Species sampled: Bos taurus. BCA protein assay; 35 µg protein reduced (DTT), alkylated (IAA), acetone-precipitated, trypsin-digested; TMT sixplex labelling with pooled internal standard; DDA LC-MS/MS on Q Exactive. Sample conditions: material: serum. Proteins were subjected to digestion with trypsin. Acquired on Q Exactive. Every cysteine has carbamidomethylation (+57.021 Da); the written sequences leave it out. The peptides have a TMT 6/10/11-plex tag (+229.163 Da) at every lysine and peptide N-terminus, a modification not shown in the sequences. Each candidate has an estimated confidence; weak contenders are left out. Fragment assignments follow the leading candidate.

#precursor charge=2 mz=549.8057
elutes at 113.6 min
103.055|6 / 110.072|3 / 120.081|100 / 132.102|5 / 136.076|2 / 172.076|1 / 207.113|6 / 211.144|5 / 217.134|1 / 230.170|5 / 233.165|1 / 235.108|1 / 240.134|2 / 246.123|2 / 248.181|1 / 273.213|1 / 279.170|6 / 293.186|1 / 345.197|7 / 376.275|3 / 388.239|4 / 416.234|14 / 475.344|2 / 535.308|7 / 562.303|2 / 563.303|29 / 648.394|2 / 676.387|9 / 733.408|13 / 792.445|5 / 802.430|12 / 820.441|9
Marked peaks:
- y1 +L, 132.102
- y2 +F, 279.170
- b1 +D, 345.197
- b2 +A, 416.234
- b3 +F, 563.303
- b4 +L, 676.387
- b5 +G, 733.408
- b6 +S, 820.441
- b6-H2O, 802.430
- a2, 388.239
- a3, 535.308
- a4, 648.394
- a6, 792.445
- int. SF-CO, 207.113
- int. SF, 235.108
- immonium F, 120.081
- whole tag, 230.170
Top candidate: DAFLGSFL 99%
Modified residues: only the fixed ones
Elemental formula: C50[13C]4H80N9[15N]O14
Monoisotopic mass: 1097.5960 Da
Matched intensity: 88%
Bonds covered: 7 of 7
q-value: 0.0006
From protein: Albumin (ALB, P02769)
Position in protein: 347-354
Species: Bos taurus
Termini: one end was not made by the enzyme
Residues whose order the peaks leave open: none